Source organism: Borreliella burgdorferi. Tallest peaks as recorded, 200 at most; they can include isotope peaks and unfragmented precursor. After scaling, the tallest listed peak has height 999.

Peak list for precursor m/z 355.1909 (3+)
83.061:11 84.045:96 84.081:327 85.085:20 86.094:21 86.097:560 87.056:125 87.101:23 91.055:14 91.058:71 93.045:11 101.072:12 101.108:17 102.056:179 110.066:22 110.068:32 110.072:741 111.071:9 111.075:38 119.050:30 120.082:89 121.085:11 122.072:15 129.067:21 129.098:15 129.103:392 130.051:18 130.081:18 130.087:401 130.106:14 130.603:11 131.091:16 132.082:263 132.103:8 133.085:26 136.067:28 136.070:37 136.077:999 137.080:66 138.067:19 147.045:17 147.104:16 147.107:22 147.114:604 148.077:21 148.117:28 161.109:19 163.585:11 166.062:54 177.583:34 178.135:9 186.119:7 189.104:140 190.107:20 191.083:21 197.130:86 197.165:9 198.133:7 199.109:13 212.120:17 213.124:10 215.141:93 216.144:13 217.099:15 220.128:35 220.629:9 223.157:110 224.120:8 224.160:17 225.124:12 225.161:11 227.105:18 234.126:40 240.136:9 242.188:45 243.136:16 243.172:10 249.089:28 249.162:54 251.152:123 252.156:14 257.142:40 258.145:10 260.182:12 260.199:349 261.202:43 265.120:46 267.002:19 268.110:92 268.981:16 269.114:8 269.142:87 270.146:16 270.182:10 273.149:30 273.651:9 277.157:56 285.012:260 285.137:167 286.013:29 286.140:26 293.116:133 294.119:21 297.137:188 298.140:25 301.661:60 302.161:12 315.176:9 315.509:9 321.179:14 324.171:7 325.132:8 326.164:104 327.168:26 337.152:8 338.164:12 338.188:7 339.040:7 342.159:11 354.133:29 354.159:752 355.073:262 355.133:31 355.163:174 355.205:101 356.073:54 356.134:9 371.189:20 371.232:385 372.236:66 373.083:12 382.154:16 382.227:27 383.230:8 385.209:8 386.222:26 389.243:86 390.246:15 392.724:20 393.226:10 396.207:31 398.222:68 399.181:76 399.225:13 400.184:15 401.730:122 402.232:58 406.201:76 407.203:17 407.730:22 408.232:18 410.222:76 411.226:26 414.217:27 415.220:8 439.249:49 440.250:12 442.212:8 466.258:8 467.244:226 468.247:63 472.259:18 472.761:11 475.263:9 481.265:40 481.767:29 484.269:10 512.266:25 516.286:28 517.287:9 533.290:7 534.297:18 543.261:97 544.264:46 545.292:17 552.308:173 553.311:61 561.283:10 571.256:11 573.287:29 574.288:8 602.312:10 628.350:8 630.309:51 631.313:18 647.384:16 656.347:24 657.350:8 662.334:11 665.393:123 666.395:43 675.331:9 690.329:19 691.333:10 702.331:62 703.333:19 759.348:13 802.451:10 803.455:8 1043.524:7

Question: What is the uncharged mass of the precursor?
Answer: Neutral mass: 1062.551 Da; formula: (m/z − 1.00728) × 3.

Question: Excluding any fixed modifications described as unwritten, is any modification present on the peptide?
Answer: Yes, it bears acetylation on the N-terminus.

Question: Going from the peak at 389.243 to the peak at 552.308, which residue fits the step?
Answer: The gap comes to 163.065. The residue that fits is tyrosine (Y), residue mass 163.063.

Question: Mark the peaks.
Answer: 147.114 (y(1) +K) | 260.199 (y(2) +L) | 130.603 (y(2)^2+) | 389.243 (y(3) +E) | 552.308 (y(4) +Y) | 665.393 (y(5) +L) | 129.103 (y(1)-H2O) | 130.087 (y(1)-NH3) | 242.188 (y(2)-H2O) | 243.172 (y(2)-NH3) | 371.232 (y(3)-H2O) | 186.119 (y(3)-H2O^2+) | 534.297 (y(4)-H2O) | 647.384 (y(5)-H2O) | 215.141 (internal EL-CO) | 225.124 (internal EL-H2O) | 243.136 (internal EL) | 249.162 (internal LY-CO) | 265.120 (internal YE-CO) | 277.157 (internal LY) | 293.116 (internal YE) | 406.201 (internal LYE) | 84.045 (imm(E-H2O)) | 84.081 (imm(K-NH3)) | 86.097 (imm(L/I)) | 87.056 (imm(N)) | 101.108 (imm(K)) | 102.056 (imm(E)) | 136.077 (imm(Y)) | 85.085 (imm(K-NH3) isotope) | 87.101 (imm(L/I) isotope) | 131.091 (y(1)-NH3 isotope) | 137.080 (imm(Y) isotope) | 148.117 (y(1) isotope) | 216.144 (internal EL-CO isotope) | 261.202 (y(2) isotope) | 294.119 (internal YE isotope) | 372.236 (y(3)-H2O isotope) | 390.246 (y(3) isotope) | 407.203 (internal LYE isotope) | 553.311 (y(4) isotope) | 666.395 (y(5) isotope)

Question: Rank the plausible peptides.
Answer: (+42.01)-LENLYELK - good, 90%